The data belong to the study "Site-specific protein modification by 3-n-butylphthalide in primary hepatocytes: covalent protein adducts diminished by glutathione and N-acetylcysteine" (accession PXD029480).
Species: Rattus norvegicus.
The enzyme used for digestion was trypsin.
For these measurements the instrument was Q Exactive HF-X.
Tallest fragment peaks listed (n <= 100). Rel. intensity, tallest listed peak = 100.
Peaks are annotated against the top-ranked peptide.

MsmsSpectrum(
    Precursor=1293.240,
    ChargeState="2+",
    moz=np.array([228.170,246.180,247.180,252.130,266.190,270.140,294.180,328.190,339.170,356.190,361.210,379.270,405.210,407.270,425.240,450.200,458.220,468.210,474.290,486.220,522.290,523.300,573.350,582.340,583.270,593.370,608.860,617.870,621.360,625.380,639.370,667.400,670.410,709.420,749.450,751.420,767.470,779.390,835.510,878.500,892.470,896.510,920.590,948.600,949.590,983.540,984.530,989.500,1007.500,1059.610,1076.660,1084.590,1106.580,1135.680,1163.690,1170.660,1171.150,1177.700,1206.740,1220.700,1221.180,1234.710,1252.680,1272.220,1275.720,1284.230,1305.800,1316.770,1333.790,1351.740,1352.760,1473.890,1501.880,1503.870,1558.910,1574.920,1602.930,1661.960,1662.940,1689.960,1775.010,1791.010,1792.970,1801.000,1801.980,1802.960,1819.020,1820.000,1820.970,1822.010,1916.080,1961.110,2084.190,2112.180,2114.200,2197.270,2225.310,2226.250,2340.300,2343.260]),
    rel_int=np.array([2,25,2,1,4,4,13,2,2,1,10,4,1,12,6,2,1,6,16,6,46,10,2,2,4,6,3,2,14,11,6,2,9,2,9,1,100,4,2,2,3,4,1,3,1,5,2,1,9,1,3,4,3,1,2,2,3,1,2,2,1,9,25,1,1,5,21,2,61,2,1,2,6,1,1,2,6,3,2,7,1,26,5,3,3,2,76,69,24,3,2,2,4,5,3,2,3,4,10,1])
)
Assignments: {"246.180": "y2 +VK", "361.210": "y3 +D", "474.290": "y4 +L", "573.350": "y5 +V", "670.410": "y6 +P", "767.470": "y7 +P", "896.510": "y8 +E", "983.540": "y9 +S", "1084.590": "y10 +T", "1252.680": "y12 +PA", "1351.740": "y13 +V", "1961.110": "y19", "356.190": "b5", "625.380": "b7 +LR", "835.510": "b9 +PL", "948.600": "b10 +L", "1076.660": "b11 +Q", "1163.690": "b12 +S", "1234.710": "b13 +A", "617.870": "b13^2+", "1333.790": "b14 +V", "667.400": "b14^2+", "1501.880": "b16 +PA", "1602.930": "b17 +T", "1689.960": "b18 +S", "1819.020": "b19 +E", "1916.080": "b20 +P", "2112.180": "b22 +PV", "2340.300": "b24 +LD", "1170.660": "b24^2+", "228.170": "y2-H2O", "749.450": "y7-H2O", "878.500": "y8-H2O", "1171.150": "y23-NH3^2+", "1059.610": "b11-NH3", "608.860": "b13-H2O^2+", "1316.770": "b14-NH3", "1801.000": "b19-H2O", "1801.980": "b19-NH3", "1305.800": "a14", "1473.890": "a16", "1661.960": "a18", "1791.010": "a19", "2084.190": "a22", "1284.230": "parent-H2O^2+", "294.180": "internal PPV", "425.240": "internal PVLD", "486.220": "internal PATSE", "522.290": "internal PPVLD", "583.270": "internal PATSEP", "621.360": "internal PPVLDV"}
Likeliest peptide: GVAGALRPLLQSAVPATSEPPVLDVK (very strong)
Modified residues: none
Bonds covered: 17 of 25
Protein: Cytochrome b-c1 complex subunit Rieske, mitochondrial (Uqcrfs1, P20788)
Position in protein: 21-46
Protein's organism: Rattus norvegicus
Measured neutral mass: 2584.465 Da
Order not shown by the fragments: G1-A5, L6-R7, P8-L9, P15-A16, V25-K26